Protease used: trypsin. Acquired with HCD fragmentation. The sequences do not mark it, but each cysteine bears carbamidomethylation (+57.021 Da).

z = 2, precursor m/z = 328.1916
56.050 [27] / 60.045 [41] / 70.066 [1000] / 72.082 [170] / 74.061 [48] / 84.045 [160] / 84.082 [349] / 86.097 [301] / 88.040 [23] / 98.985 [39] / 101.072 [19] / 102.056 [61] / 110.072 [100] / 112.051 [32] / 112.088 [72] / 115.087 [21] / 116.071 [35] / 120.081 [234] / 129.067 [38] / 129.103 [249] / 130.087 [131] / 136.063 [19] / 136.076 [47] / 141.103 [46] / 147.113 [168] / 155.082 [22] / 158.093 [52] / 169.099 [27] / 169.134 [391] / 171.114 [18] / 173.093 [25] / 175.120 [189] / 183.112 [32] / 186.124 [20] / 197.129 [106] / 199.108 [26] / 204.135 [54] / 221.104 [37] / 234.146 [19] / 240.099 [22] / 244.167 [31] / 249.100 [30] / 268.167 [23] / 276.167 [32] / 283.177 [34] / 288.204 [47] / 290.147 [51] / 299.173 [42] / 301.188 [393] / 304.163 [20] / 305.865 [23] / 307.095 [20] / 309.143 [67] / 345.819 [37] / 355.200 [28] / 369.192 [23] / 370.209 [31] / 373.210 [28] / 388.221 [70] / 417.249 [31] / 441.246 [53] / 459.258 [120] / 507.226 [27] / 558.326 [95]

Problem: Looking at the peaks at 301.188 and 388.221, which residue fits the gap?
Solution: That is a gap of 87.033, so it matches serine (S) (residue mass 87.032).

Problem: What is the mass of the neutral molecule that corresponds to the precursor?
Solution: 654.369 Da, from (m/z − 1.00728) × 2.

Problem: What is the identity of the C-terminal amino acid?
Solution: The residue is lysine (K).

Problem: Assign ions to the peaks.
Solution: 147.113 -> y1, 204.135 -> y2, 301.188 -> y3, 388.221 -> y4, 459.258 -> y5, 558.326 -> y6, 197.129 -> b2, 268.167 -> b3, 355.200 -> b4, 129.103 -> y1-H2O, 130.087 -> y1-NH3, 186.124 -> y2-H2O, 283.177 -> y3-H2O, 370.209 -> y4-H2O, 441.246 -> y5-H2O, 169.134 -> a2, 155.082 -> internal-PG, 171.114 -> internal-VA, 60.045 -> imm(S), 70.066 -> imm(P), 72.082 -> imm(V), 84.082 -> imm(K-NH3)

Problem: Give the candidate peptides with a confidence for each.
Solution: PVASPGK
Estimated confidence: confident
Competing matches: none found